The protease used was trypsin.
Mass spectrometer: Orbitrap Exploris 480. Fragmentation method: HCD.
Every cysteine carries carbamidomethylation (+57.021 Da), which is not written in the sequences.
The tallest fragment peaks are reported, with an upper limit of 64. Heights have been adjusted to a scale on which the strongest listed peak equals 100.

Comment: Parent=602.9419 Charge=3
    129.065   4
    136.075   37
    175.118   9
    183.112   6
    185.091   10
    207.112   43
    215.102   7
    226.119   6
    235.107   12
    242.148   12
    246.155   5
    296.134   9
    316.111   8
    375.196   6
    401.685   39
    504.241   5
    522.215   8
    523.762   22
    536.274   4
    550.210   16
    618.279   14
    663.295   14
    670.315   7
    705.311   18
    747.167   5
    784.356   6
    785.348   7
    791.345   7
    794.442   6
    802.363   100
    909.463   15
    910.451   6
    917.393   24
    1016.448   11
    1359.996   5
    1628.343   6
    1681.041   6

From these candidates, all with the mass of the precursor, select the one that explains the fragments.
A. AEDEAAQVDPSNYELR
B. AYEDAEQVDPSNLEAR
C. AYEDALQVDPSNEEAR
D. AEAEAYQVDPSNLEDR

C: AYEDALQVDPSNEEAR. Matched b and y fragment ions: 2 for A, 5 for B, 14 for C and 1 for D.

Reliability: 0.99
Matched peaks: y1 175.118 | y2 246.155 | y3 375.196 | y4 504.241 | y5 618.279 | y6 705.311 | y7 802.363 | y7²⁺ 401.685 | y8 917.393 | y9 1016.448 | b2 235.107 | b5 550.210 | b6 663.295 | b7 791.345 | y7-H2O 784.356 | y7-NH3 785.348 | a2 207.112 | a5 522.215 | int PS 185.091 | int VD 215.102 | int LQ 242.148 | int EDA 316.111 | imm Y 136.075